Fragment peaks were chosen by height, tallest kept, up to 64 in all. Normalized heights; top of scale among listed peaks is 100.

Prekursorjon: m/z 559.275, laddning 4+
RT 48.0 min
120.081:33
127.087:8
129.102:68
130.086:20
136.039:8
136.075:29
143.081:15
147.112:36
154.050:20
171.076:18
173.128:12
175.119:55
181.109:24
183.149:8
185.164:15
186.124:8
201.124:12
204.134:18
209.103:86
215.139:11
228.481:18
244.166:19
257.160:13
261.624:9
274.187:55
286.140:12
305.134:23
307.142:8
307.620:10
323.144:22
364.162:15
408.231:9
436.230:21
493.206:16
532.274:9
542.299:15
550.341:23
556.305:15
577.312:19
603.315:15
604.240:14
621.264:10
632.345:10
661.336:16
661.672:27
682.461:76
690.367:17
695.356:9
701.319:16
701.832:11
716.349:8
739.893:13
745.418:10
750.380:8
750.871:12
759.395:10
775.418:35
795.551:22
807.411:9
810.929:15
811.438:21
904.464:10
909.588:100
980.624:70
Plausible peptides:
#1 SM(ox)QNHAAVFRVGSVLQEGCGK 99%
Share of listed intensity explained: 28% | Backbone bonds with an ion: 11 of 20 | From protein: Succinate dehydrogenase [ubiquinone] flavoprotein subunit, mitochondrial (SDHA, P31040) | Protein positions: 518-538 | Residues whose order the peaks leave open: M2-H5, V8-V14
Interpreted peaks:
120.081:33 F immonium
127.087:8 none
129.102:68 y1-H2O
130.086:20 y1-NH3
136.039:8 none
136.075:29 none
143.081:15 none
147.112:36 y1
154.050:20 none
171.076:18 b2-CH4SO
173.128:12 none
175.119:55 none
181.109:24 none
183.149:8 none
185.164:15 none
186.124:8 y2-H2O
201.124:12 none
204.134:18 y2
209.103:86 none
215.139:11 none
228.481:18 none
244.166:19 none
257.160:13 none
261.624:9 none
274.187:55 none
286.140:12 none
305.134:23 none
307.142:8 y3
307.620:10 b5 2+
323.144:22 internal-NHA
364.162:15 y4
408.231:9 none
436.230:21 none
493.206:16 y5
532.274:9 none
542.299:15 none
550.341:23 none
556.305:15 none
577.312:19 none
603.315:15 none
604.240:14 y6-NH3
621.264:10 y6
632.345:10 none
661.336:16 none
661.672:27 none
682.461:76 none
690.367:17 none
695.356:9 none
701.319:16 none
701.832:11 none
716.349:8 y20 3+
739.893:13 y14 2+
745.418:10 none
750.380:8 none
750.871:12 b14 2+
759.395:10 none
775.418:35 y15 2+
795.551:22 none
807.411:9 b15 2+
810.929:15 y16 2+
811.438:21 none
904.464:10 none
909.588:100 none
980.624:70 none

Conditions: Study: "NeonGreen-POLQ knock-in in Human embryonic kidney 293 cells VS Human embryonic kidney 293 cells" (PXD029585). The material is from Homo sapiens. Pull-down of endogenously NeonGreen-tagged DNA polymerase theta (Polθ) from nuclear extracts of HEK-293T knock-in cells to identify its binding partners, compared with the same beads incubated in extracts of untagged parental HEK cells. The study addresses how Polθ repairs DNA double-strand breaks in mitosis and interacts with homologous recombination proteins; three independent experiments were analysed. The sample: strain: HEK-293T; material: nuclear extract; extract: mNeonGreen-Trap immunoprecipitation. Digestion of the proteins employed trypsin. Data were collected with HCD fragmentation on Orbitrap Exploris 480.